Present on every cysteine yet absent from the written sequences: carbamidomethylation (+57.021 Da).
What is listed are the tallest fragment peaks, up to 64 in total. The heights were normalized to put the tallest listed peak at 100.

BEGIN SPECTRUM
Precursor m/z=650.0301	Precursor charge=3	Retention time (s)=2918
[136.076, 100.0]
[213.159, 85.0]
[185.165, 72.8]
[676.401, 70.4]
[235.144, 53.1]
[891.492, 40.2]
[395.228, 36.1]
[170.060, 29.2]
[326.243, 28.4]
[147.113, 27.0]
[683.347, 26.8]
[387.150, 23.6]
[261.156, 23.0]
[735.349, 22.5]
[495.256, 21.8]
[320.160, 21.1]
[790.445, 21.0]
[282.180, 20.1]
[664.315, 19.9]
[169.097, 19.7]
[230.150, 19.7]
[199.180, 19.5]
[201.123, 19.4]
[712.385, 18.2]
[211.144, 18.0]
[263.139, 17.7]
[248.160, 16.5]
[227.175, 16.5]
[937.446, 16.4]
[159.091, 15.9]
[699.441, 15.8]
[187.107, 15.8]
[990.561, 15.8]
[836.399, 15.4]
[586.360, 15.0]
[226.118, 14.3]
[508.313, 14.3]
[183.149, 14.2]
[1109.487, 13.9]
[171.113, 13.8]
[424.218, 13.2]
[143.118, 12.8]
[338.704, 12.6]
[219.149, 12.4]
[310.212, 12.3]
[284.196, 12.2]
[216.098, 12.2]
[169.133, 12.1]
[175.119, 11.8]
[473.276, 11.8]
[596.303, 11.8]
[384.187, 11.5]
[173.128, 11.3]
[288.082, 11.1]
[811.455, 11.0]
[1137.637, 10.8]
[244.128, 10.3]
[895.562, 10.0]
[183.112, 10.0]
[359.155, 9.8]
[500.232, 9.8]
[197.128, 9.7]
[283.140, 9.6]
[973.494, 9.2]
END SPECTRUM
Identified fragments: 147.113 (y1), 248.160 (y2), 395.228 (y3), 508.313 (y4), 676.401 (y6), 338.704 (y6^2), 790.445 (y7), 891.492 (y8), 990.561 (y9), 1137.637 (y10), 213.159 (b2), 326.243 (b3), 712.385 (b7), 811.455 (b8), 230.150 (y2-18), 185.165 (a2), 282.180 (PAI internal), 283.140 (NPA internal), 288.082 (GDD internal), 384.187 (TNPA internal), 387.150 (VGDD internal)
Candidate sequences: {"VLLVGDDVFVTNPAIFTK": 0.99}
Modified residues: none
Calculated mass: 1947.0717 Da
Error: -1.7 ppm
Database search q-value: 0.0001
Observed mass: 1947.068 Da

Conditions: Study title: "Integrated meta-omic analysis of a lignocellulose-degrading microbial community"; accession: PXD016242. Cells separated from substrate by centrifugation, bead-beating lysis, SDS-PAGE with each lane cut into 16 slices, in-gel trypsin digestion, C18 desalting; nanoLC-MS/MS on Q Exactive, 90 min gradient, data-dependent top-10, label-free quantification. Sample details: organism: SEM1b microbial consortium (Ruminiclostridium thermocellum, Coprothermobacter proteolyticus, Methanothermobacter thermautotrophicus and others); material: cells from culture; medium: spruce cellulose medium; time: 18 h. Peptides were produced with trypsin as the protease. Mass spectrometer Q Exactive, fragmentation HCD.